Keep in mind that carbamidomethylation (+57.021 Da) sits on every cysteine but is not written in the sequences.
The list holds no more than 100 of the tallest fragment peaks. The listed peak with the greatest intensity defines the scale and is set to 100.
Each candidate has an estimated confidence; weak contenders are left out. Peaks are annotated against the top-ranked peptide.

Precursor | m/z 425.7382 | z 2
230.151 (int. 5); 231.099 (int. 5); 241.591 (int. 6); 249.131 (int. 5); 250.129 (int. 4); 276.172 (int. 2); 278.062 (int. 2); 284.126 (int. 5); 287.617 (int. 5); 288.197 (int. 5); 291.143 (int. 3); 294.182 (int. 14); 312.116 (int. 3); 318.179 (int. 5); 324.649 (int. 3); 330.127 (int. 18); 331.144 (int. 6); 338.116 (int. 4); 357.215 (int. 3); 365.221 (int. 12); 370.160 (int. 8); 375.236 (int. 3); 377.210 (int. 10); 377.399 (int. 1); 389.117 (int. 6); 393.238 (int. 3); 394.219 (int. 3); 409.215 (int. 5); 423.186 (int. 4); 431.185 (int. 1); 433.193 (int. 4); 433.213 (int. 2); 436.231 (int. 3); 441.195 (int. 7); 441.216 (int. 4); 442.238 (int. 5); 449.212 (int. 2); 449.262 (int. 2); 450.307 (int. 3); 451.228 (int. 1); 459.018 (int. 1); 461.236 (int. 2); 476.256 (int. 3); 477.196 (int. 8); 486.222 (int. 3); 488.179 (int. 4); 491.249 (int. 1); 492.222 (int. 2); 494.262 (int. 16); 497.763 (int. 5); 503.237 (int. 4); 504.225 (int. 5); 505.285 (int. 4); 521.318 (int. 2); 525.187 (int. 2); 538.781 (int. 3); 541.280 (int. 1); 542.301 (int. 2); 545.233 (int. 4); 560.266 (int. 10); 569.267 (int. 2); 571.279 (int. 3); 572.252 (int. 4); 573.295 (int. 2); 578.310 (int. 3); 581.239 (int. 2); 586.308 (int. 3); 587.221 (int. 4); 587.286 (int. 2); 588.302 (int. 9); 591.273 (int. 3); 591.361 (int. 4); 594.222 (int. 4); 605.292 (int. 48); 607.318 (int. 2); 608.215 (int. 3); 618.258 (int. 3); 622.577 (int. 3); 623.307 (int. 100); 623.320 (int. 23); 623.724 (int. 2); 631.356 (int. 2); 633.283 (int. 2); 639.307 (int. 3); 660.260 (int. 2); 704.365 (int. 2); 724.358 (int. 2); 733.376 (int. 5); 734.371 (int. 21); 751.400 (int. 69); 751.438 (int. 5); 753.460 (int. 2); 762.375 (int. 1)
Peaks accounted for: y(5) at 623.31, y(6) at 751.40, y(5)-H2O at 605.29, y(6)-NH3 at 734.37, y(4) at 494.26, y(2) at 294.18, y(3) at 365.22, b(3) at 357.22, y(4)-H2O at 476.26, y(2)-H2O at 276.17, b(6) at 704.37
Matches:
1. VKEEAFK (very strong, 99%)
Calculated mass: 849.4596 Da | Intensity explained: 47% | Bonds covered: 6 of 6 | Taxon: Brucella abortus | Precursor neutral mass: 849.462 Da | Residues whose order the peaks leave open: none

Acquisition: The sample originates from Brucella abortus. Proteins were proteolysed with trypsin. MS used: timsTOF Pro.